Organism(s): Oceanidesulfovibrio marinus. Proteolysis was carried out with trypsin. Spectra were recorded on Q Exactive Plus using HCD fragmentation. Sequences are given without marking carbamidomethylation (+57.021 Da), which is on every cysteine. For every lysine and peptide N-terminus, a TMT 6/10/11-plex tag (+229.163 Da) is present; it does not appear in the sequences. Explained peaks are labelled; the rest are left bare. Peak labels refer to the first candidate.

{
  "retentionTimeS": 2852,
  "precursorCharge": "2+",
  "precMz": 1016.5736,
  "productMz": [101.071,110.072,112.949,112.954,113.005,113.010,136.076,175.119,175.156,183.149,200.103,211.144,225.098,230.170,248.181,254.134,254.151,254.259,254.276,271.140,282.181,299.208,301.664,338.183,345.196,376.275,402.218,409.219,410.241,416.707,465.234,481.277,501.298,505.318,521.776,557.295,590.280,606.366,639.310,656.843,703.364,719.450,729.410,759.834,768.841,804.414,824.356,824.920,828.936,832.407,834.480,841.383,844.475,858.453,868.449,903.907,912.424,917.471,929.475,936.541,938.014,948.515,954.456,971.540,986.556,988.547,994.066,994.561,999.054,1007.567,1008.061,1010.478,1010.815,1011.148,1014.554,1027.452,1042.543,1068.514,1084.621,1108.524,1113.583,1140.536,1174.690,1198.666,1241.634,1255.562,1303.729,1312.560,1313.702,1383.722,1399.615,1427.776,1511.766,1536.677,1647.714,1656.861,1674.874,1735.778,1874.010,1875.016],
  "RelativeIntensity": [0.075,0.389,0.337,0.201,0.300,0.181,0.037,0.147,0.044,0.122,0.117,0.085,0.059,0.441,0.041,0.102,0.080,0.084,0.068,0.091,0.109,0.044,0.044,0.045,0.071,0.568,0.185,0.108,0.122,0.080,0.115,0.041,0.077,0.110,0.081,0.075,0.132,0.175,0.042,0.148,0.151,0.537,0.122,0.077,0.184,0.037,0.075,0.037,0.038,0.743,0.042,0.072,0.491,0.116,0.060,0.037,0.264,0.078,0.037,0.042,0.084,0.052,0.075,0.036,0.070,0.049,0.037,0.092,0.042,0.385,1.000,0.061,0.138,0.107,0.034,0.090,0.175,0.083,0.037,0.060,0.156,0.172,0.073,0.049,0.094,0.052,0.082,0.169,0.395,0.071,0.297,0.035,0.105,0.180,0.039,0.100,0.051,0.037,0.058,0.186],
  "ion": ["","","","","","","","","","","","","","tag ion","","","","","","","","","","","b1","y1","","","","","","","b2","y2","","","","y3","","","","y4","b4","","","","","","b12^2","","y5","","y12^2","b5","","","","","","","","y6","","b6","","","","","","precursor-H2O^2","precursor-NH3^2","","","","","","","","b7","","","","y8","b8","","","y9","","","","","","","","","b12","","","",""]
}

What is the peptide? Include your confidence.
1. DRVEELLNDITEK 99%
Apparently also in the isolation window: GDGMLEPIAQAAQHSGDLDAAMTEAYR (3+), giving 175.12 y1; 338.18 y2; 402.22 b2; 409.22 y3; 590.28 b4; 639.31 y5; 703.36 b5; 832.41 b6; 841.38 y7; 912.42 y8; 1027.45 y9; 1042.54 b8; 1113.58 b9; 1140.54 y10; 1241.63 b10; 1255.56 y11; 1383.72 b12; 1399.62 y13; 1511.77 b13; 1536.68 y14; 1735.78 y16